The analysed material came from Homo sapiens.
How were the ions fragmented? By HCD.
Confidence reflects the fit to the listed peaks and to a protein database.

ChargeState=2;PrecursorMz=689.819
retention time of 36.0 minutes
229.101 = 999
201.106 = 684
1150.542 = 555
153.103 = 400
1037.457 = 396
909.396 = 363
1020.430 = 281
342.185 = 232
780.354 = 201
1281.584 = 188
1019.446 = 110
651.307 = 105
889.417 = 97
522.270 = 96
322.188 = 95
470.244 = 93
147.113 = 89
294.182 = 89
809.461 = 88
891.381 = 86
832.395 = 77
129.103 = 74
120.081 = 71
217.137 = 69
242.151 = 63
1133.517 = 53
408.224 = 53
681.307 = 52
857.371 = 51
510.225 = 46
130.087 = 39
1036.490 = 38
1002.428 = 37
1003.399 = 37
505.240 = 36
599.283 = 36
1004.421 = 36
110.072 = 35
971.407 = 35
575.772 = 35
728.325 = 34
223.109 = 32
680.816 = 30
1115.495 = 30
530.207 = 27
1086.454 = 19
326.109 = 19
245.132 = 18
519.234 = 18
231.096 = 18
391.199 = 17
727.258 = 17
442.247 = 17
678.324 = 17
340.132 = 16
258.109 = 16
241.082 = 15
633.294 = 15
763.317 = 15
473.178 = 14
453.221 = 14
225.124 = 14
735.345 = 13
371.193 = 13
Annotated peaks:
229.101  b2+
201.106  a2+
1150.542  y9+
1037.457  y8+
909.396  y7+
1020.430  y8-NH3+
342.185  b3+
780.354  y6+
1281.584  y10+
1019.446  y8-H2O+
651.307  y5+
522.270  y4+
470.244  b4+
147.113  y1+
294.182  y2+
891.381  y7-H2O+
129.103  y1-H2O+
120.081  imm. F
217.137  internal-MI-CO
242.151  internal-IQ
1133.517  y9-NH3+
408.224  y3+
681.307  parent-NH3++
857.371  b7+
510.225  y8-H2O++
130.087  y1-NH3+
505.240  y4-NH3+
599.283  b5+
971.407  b8+
575.772  y9++
728.325  b6+
680.816  parent-H2O++
245.132  internal-MI
519.234  y8++
391.199  y3-NH3+
442.247  a4+
258.109  internal-QE
633.294  y5-H2O+
763.317  y6-NH3+
453.221  b4-NH3+
371.193  internal-IQE
Likeliest peptide: PMIQEEENNFK - confident, 99%
Calculated monoisotopic mass: 1377.6235 Da | From protein: Zinc finger protein 264 (ZNF264, O43296) | Location: 194-204 | Species: Homo sapiens | Neutral mass: 1377.623 Da | Residues whose order the peaks leave open: none